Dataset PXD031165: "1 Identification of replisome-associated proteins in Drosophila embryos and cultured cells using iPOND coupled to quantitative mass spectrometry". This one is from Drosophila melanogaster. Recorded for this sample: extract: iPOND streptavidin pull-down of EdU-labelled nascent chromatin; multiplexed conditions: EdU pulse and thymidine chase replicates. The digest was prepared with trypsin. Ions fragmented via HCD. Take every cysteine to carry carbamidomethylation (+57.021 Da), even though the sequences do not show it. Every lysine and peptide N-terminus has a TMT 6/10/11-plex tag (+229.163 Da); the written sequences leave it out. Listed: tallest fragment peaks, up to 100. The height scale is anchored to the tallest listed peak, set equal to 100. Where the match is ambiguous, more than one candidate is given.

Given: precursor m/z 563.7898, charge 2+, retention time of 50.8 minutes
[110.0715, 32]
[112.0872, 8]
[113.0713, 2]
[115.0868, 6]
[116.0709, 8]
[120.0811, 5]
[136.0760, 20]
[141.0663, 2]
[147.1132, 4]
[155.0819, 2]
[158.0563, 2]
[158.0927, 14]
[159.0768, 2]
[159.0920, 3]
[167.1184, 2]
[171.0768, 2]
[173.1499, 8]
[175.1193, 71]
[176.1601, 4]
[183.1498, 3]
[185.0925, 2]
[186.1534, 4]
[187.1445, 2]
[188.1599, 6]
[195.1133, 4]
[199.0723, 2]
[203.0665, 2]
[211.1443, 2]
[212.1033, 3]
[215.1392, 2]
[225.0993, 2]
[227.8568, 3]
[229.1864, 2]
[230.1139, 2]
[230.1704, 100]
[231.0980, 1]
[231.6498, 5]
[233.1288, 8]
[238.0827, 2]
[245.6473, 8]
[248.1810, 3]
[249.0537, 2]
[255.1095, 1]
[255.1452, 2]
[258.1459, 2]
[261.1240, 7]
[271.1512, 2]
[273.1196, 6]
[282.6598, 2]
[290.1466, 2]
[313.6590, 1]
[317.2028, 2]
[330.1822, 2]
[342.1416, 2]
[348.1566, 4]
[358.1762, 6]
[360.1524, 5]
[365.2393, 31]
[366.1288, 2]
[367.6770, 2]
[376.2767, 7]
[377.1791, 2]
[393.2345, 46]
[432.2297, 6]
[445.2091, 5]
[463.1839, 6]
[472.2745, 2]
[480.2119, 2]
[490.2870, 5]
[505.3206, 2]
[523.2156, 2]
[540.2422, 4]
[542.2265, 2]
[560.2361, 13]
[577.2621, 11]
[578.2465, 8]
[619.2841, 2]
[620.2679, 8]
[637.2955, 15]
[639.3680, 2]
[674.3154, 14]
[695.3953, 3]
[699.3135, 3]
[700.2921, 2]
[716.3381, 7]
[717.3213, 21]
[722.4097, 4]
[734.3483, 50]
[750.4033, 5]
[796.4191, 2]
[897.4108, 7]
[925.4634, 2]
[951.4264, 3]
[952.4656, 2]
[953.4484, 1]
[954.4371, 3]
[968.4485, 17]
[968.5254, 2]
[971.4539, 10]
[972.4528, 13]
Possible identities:
1. YPPYSDR (prob. 99%)
PTMs: only the fixed ones
Formula: C49[13C]4H76N11[15N]O15
Calculated monoisotopic mass: 1125.5658 Da
Error: -0.6 ppm
Explained intensity: 64%
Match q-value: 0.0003
Order not shown by the fragments: none
Annotation: 230.1704 -> tag ion, 175.1193 -> y1, 734.3483 -> y6, 393.2345 -> b1, 365.2393 -> a1, 717.3213 -> y6-NH3, 136.0760 -> immonium Y, 637.2955 -> y5, 158.0927 -> y1-NH3, 560.2361 -> int PPYSD, 233.1288 -> int PY-CO, 620.2679 -> y5-NH3, 112.0872 -> immonium R-NH3, 261.1240 -> int PY, 716.3381 -> y6-H2O, 358.1762 -> int PPY, 273.1196 -> y2-NH3, 463.1839 -> int PYSD, 490.2870 -> b2, 445.2091 -> int PPYS, 750.4033 -> b4, 360.1524 -> y3-NH3, 722.4097 -> a4, 540.2422 -> y4, 348.1566 -> int PYS, 195.1133 -> int PP, 290.1466 -> y2, 952.4656 -> b6, 523.2156 -> y4-NH3, 377.1791 -> y3, 167.1184 -> int PP-CO, 203.0665 -> int SD, 472.2745 -> b2-H2O, 367.6770 -> y6²⁺, 619.2841 -> y5-H2O, 366.1288 -> int YSD